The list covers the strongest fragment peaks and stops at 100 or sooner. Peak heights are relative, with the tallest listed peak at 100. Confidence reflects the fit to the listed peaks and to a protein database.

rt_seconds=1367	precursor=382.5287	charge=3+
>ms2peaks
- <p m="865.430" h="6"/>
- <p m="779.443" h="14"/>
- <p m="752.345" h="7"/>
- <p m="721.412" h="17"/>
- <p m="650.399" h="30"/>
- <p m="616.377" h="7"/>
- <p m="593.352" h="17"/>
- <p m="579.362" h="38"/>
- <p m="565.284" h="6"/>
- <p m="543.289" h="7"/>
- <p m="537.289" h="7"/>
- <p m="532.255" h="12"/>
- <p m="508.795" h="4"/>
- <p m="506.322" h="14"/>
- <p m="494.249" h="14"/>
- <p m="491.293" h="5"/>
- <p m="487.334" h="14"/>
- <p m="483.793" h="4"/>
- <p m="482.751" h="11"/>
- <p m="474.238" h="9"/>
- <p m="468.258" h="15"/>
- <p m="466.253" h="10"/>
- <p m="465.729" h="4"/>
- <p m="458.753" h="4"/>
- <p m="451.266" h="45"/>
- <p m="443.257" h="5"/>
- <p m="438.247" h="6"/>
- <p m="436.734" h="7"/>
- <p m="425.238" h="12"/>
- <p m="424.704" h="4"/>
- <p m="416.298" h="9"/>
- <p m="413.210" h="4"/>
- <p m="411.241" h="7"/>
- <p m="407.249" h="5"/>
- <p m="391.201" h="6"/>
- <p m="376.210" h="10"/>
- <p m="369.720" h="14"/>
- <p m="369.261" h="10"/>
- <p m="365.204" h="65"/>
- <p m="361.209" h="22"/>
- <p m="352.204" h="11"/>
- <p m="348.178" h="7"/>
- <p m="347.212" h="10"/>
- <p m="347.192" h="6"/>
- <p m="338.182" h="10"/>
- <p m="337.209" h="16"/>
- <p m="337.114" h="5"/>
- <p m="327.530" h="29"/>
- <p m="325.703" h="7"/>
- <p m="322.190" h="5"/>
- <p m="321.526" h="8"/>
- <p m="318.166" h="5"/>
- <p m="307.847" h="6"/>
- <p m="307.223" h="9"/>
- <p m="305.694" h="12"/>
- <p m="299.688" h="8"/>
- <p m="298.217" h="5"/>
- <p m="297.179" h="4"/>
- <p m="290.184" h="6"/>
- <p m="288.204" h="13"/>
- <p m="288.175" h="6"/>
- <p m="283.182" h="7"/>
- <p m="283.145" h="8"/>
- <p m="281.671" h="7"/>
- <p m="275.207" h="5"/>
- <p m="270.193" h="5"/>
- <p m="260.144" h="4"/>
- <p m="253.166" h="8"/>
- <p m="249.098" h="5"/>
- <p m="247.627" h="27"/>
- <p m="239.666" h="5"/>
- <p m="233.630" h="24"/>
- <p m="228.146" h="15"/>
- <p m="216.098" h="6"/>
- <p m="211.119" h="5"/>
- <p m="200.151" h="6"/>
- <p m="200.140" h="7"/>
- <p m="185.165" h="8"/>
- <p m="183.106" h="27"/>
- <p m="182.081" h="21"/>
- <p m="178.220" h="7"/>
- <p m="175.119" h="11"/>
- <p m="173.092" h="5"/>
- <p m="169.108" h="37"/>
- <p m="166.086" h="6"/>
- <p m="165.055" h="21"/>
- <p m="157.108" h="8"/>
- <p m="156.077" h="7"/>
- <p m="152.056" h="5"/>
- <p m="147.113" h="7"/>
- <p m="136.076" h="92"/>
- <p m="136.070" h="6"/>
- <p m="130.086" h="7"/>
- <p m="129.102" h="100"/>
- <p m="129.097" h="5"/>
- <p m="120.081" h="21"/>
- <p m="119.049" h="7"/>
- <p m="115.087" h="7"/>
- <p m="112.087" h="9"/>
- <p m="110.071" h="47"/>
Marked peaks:
182.081,y1 +Y
369.261,b3 +VLR
506.322,b4 +H
593.352,b5 +S
297.179,b5++
721.412,b6 +Q
361.209,b6++
425.238,b7++ +Q
482.751,b8++ +D
288.175,b5-H2O++
352.204,b6-H2O++
474.238,b8-NH3++
185.165,a2
407.249,internal LRH
110.071,immonium H
112.087,immonium R-NH3
136.076,immonium Y
First choice: VLRHSQQDY - 99%
Modifications: none
Elemental formula: C49H76N16O16
Intensity explained: 24%
Cleavages seen: 6 of 8
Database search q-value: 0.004
Neutral mass: 1144.564 Da
Residues the ladder does not order: V1-R3
Probably mixed in: RAHEAKIRY, charge 3, m/z 381.88; its peaks: b2 228.146, y2 338.182, b3 365.204, y3 451.266, b4 494.249, b5 565.284, y4 579.362, y5 650.399, y6 779.443

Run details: The sample material stems from Homo sapiens. The experiment did not involve protease digestion of the sample. Mass spectrometer Orbitrap Fusion Lumos, fragmentation HCD.